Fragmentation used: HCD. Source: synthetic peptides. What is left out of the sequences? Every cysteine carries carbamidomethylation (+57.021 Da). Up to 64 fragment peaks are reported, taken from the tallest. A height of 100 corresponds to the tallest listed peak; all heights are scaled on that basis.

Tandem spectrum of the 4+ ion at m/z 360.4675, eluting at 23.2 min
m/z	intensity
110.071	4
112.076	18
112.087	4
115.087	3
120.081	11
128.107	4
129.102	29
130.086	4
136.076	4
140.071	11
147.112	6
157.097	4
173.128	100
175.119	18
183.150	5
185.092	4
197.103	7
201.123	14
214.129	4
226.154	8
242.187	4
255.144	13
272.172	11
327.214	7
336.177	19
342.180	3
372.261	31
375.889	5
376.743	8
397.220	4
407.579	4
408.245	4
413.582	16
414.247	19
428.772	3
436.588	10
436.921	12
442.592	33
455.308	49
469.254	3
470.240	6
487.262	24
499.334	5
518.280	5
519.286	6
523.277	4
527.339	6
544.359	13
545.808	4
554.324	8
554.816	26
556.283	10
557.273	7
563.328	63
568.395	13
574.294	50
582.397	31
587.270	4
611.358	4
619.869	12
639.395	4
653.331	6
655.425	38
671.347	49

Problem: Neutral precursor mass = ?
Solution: It comes to 1437.841 Da, via (m/z − 1.00728) × 4.

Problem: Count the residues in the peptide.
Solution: It contains 13 residues.

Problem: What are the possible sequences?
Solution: LSLGRIKPSQSPR, firm

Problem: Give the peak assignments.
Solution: immonium R-NH3 at 112.087 | internal PS-CO at 157.097 | a2 at 173.128 | y1 at 175.119 | internal PS at 185.092 | b2 at 201.123 | internal GR at 214.129 | internal KP at 226.154 | internal IK at 242.187 | y2-NH3 at 255.144 | y2 at 272.172 | internal LGR at 327.214 | y6^2 at 336.177 | y3-NH3 at 342.180 | y10^3 at 375.889 | y11^3 at 413.582 | internal SLGR at 414.247 | y12^3 at 442.592 | internal GRIK at 455.308 | y4-H2O at 469.254 | y4-NH3 at 470.240 | y4 at 487.262 | y10-H2O^2 at 554.324 | y10-NH3^2 at 554.816 | y5-H2O at 556.283 | y5-NH3 at 557.273 | y10^2 at 563.328 | y5 at 574.294 | y11-NH3^2 at 611.358 | y11^2 at 619.869 | y6-H2O at 653.331 | y6 at 671.347

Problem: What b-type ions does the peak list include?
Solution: b2.

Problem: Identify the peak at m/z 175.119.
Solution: The m/z 175.119 peak is y1, meaning the last residue (R), charge 1+.

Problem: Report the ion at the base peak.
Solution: m/z 173.128 is labelled a2, which refers to the first 2 residues (LS), charge 1+, minus CO.

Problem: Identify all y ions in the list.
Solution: y1, y2, y4, y5, y6, y10, y11 and y12.